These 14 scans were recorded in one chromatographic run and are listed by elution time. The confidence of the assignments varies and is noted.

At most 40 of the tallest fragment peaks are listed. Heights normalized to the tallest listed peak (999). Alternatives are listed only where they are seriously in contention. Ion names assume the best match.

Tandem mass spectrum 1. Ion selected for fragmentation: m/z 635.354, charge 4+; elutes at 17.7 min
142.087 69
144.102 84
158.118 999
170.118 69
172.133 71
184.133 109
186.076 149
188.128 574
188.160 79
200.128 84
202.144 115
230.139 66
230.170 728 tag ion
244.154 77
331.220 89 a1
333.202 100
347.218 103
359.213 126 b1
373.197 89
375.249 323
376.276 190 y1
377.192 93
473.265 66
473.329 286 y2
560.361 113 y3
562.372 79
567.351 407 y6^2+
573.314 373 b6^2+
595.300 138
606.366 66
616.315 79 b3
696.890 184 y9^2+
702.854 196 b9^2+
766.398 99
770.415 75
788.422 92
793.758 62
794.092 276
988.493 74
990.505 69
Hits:
1) (+229.16)-EQEK(+229.16)GDGSDSK(+229.16)ESPK(+229.16) as its M+1 isotope - 0.99
Modified residues: a TMT 6/10/11-plex tag on the N-terminus, a TMT 6/10/11-plex tag on K4, a TMT 6/10/11-plex tag on K11 and a TMT 6/10/11-plex tag on K15; Bonds covered: 7 of 14; Neutral mass: 2537.387 Da (M+1 peak)

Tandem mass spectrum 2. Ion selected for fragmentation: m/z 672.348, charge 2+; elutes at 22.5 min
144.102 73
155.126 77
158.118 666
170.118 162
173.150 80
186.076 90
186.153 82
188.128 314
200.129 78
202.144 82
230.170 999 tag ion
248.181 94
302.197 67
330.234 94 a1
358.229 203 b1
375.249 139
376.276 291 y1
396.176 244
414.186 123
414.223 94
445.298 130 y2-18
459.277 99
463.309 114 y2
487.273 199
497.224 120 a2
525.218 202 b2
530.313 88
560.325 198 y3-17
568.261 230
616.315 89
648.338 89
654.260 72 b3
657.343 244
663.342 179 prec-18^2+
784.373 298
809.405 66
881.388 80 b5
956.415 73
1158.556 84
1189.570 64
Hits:
1) (+229.16)-QEELNSK(+229.16) with a calcium ion in place of two protons (+37.947 Da) (unlocalised) - 0.90
Neutral mass: 1342.681 Da

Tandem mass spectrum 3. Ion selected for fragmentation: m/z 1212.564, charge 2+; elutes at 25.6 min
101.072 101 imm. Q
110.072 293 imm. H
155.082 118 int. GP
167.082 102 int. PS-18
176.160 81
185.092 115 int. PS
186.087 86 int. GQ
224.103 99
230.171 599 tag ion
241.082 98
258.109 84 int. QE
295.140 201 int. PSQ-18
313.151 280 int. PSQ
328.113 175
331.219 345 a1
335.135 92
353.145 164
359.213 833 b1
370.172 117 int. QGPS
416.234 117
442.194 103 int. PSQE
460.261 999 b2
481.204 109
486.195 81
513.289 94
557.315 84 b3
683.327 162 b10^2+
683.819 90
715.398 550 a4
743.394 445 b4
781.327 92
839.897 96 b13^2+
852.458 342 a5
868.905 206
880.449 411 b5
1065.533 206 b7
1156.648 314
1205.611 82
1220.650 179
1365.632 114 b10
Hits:
1) (+229.16)-ETPWHGQGQDQGQGPSQESAA - 0.70
Neutral mass: 2423.113 Da

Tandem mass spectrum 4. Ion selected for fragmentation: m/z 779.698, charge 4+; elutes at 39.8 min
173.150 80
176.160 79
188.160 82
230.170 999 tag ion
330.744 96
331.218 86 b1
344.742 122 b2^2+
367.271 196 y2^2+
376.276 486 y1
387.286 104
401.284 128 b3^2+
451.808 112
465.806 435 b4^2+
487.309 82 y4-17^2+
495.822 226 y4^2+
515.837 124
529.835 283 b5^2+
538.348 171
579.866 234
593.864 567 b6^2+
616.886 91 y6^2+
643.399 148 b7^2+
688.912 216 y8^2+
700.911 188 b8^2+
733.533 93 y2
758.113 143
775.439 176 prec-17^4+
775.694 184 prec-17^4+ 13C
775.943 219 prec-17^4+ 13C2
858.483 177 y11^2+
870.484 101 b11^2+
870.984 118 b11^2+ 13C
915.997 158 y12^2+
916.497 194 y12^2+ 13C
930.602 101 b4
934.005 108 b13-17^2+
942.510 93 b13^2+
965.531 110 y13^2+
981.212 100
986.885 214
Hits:
1) (+229.16)-TK(+229.16)LEQQVDD(-18.01)LEGSLEQEK(+229.16)K(+229.16) - 0.70
2) (+229.16)-TK(+229.16)LEQQVDDLE(-18.01)GSLEQEK(+229.16)K(+229.16) - 0.15
Too few site-determining ions to place the modification firmly.
Neutral mass: 3114.763 Da

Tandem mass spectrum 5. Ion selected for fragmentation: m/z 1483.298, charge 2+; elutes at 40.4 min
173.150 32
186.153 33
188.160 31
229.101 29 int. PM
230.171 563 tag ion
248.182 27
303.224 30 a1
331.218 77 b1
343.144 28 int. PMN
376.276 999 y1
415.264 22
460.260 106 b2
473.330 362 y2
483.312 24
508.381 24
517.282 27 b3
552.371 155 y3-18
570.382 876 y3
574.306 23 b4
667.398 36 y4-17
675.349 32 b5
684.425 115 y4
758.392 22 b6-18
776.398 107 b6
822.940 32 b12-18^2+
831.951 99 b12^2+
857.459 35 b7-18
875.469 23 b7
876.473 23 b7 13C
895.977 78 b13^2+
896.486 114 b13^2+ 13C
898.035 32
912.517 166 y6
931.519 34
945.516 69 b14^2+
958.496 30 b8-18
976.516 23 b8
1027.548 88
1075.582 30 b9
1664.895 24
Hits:
1) (+229.16)-TEGGTTVTVK(+229.16)DDQVYPMNPPK(+229.16) as its M+1 isotope - 0.55
2) (+229.16)-TEGGTTVTVK(+229.16)DDQ(+0.98)VYPMNPPK(+229.16) - 0.25
The extra dalton could be deamidation or an isotope peak.
Neutral mass: 2964.581 Da (M+1 peak)

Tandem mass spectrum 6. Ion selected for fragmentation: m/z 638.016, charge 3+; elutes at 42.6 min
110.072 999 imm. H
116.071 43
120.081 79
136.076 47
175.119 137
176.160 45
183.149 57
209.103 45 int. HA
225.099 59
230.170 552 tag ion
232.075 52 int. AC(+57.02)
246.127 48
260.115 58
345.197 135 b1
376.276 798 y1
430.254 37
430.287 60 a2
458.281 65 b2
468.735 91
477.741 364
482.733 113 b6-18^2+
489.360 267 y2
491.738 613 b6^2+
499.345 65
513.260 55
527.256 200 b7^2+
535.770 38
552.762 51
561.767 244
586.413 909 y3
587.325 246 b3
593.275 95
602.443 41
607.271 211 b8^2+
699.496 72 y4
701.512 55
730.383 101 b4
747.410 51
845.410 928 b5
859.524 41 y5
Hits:
1) (+229.16)-DLEE(+14.02)DHAC(+57.02)IPIK(+229.16) - 0.90
Modified residues: a TMT 6/10/11-plex tag on the N-terminus, methylation on E4, carbamidomethylation on C8 and a TMT 6/10/11-plex tag on K12; Bonds covered: 11 of 11; Neutral mass: 1911.026 Da

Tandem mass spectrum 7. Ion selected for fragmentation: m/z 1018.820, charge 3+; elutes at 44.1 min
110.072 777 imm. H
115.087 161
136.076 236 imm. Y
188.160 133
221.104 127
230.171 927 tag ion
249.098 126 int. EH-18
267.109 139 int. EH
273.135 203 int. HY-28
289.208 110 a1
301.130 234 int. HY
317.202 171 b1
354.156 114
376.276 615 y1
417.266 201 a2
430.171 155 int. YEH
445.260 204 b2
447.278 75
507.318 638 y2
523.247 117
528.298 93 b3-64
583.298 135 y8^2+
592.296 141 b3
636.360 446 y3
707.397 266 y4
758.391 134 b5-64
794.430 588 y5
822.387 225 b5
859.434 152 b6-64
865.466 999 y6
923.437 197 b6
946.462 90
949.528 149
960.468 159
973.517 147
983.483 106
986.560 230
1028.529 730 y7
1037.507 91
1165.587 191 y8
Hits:
1) (+229.16)-SQM(+15.99)TETRESLSTYEHYASAEMK(+229.16) as its M+1 isotope - 0.90
Modified residues: a TMT 6/10/11-plex tag on the N-terminus, oxidation on M3 and a TMT 6/10/11-plex tag on K22; Bonds covered: 13 of 21; Neutral mass: 3053.438 Da (M+1 peak)

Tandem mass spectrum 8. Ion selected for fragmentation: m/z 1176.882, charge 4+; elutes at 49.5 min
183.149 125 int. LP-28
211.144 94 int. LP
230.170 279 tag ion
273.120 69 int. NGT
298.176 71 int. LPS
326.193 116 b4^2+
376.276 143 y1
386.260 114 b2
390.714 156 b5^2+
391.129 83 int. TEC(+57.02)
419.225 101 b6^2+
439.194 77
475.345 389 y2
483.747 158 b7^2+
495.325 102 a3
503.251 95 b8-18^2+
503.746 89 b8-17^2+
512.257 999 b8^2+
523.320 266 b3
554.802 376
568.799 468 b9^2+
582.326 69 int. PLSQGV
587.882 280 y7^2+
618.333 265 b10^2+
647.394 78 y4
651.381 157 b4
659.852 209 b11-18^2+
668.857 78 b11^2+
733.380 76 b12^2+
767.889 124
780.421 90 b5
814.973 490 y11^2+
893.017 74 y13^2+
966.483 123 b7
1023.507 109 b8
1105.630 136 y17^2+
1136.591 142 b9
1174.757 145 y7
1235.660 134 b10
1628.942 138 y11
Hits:
1) (+229.16)-VGHQEGEGLVTEC(+57.02)LPSNGTSVLPLSQGVPQNDGLK(+229.16)GDVK(+229.16) as its M+1 isotope - 0.80
2) (+229.16)-VGHQEGEGLVTEC(+57.02)LPSN(+0.98)GTSVLPLSQGVPQNDGLK(+229.16)GDVK(+229.16) - 0.10
The extra dalton could be deamidation or an isotope peak.
Neutral mass: 4703.499 Da (M+1 peak)

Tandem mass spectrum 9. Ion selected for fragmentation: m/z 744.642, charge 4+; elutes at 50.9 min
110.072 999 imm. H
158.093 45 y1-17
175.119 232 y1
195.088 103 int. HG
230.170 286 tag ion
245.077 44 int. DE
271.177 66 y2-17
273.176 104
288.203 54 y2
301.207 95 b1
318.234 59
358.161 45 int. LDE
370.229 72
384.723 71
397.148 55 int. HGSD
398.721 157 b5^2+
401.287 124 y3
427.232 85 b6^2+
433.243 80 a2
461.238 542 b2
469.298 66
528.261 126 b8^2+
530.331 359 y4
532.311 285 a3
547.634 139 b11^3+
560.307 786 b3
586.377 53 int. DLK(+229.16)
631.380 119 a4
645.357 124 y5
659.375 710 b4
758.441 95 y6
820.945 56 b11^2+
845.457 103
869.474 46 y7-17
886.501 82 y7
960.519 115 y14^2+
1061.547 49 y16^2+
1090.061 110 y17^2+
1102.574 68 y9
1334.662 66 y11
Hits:
1) (+229.16)-AC(+57.02)VVHGSDLK(+229.16)DMTSEQLDEILR as its M+1 isotope - 0.99
Modified residues: a TMT 6/10/11-plex tag on the N-terminus, carbamidomethylation on C2 and a TMT 6/10/11-plex tag on K10; Bonds covered: 16 of 21; Neutral mass: 2974.539 Da (M+1 peak)

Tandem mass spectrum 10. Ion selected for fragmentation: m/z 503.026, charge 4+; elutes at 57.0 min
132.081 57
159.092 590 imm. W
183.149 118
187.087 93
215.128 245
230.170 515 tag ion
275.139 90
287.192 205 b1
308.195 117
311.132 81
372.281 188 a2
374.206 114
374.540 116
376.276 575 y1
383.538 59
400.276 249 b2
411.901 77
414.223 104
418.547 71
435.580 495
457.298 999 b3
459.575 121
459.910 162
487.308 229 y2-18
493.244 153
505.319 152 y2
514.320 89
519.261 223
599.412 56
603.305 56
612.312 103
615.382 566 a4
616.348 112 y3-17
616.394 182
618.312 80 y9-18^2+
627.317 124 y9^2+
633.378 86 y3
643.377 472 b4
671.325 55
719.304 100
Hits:
1) (+229.16)-GIGWIPIGSLDQEK(+229.16), carrying a calcium ion in place of two protons (+37.947 Da) at an undetermined site - 0.90
Neutral mass: 2008.075 Da

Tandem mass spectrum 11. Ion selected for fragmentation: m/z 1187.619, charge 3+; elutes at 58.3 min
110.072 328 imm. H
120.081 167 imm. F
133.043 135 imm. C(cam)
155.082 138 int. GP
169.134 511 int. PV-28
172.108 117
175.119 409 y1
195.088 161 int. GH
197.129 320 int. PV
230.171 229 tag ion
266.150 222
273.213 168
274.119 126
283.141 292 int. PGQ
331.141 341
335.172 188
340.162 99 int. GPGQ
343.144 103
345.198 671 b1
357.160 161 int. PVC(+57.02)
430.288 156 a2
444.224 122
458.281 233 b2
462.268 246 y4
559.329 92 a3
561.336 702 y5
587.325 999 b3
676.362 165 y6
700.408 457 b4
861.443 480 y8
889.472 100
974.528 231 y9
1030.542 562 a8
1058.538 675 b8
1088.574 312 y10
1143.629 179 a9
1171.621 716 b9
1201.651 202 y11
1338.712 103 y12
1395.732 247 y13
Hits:
1) (+229.16)-DIEIGD(-18.01)GFLPVC(+57.02)SLGPGQVGHLNLGQDVSSLR - 0.85
Modified residues: a TMT 6/10/11-plex tag on the N-terminus, dehydration on D6 and carbamidomethylation on C12; Bonds covered: 16 of 31; Neutral mass: 3559.835 Da

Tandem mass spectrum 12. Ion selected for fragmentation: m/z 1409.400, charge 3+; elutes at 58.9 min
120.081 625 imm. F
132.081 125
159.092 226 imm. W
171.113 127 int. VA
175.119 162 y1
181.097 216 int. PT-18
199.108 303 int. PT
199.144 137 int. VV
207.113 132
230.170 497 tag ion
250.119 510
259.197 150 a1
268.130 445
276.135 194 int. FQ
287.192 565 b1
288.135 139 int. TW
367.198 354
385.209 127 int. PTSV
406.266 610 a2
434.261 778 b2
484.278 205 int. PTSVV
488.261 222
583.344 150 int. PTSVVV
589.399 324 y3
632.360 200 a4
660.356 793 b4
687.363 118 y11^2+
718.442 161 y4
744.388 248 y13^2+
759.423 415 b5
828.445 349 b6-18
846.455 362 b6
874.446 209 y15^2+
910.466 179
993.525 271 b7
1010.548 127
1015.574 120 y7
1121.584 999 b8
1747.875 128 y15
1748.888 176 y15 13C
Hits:
1) (+229.16)-GFPEVSFQPTSVVVVTWESVAPYGGPSSSPAEEGK(+229.16)R as its M+3 isotope - 0.90
Modified residues: a TMT 6/10/11-plex tag on the N-terminus and a TMT 6/10/11-plex tag on K35; Bonds covered: 14 of 35; Neutral mass: 4225.178 Da (M+3 peak)

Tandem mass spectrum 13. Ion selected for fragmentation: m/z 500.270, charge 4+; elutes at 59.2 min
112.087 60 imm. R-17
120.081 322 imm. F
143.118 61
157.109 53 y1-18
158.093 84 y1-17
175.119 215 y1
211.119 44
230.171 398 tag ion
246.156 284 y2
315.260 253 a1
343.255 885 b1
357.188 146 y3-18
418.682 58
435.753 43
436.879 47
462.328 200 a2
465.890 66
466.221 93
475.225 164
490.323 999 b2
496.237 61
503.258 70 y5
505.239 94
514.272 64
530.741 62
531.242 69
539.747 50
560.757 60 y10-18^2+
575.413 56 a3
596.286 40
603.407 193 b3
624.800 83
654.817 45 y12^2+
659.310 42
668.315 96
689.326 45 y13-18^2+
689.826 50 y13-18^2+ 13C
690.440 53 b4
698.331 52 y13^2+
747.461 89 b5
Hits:
1) (+229.16)-LFLSGLELVQQGAEAR with a calcium ion in place of two protons (+37.947 Da) (unlocalised) - 0.90
Neutral mass: 1997.051 Da

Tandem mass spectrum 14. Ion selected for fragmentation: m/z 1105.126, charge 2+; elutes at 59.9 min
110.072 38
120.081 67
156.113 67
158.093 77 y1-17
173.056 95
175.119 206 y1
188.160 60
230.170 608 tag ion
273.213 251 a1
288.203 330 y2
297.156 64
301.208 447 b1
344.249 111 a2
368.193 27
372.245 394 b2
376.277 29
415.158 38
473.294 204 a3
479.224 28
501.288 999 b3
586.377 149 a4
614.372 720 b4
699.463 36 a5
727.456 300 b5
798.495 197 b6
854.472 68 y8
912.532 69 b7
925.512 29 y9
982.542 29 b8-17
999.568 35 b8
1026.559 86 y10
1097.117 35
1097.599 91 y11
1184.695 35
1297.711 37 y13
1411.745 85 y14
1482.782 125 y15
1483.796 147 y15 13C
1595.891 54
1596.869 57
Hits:
1) (+229.16)-AAELIANSLATAGD(-18.01)GLIELR - 0.70
2) (+229.16)-AAELIANSLATAGDGLIE(-18.01)LR - 0.10
Too few site-determining ions to place the modification firmly.
Neutral mass: 2208.237 Da

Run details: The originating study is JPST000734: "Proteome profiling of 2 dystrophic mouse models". This sample is of Mus musculus origin. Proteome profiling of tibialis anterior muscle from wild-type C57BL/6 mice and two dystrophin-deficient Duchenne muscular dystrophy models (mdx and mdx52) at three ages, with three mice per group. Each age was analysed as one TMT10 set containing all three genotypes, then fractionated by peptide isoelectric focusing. Sample conditions: strain: C57BL/6 background; material: tibialis anterior muscle; health: mixed: healthy and Duchenne muscular dystrophy models; multiplexed genotypes: wild type, mdx, mdx52 (3 mice each); fraction: IEF fraction 47. Digestion protease: trypsin. Instrument = Q Exactive; fragmentation = HCD.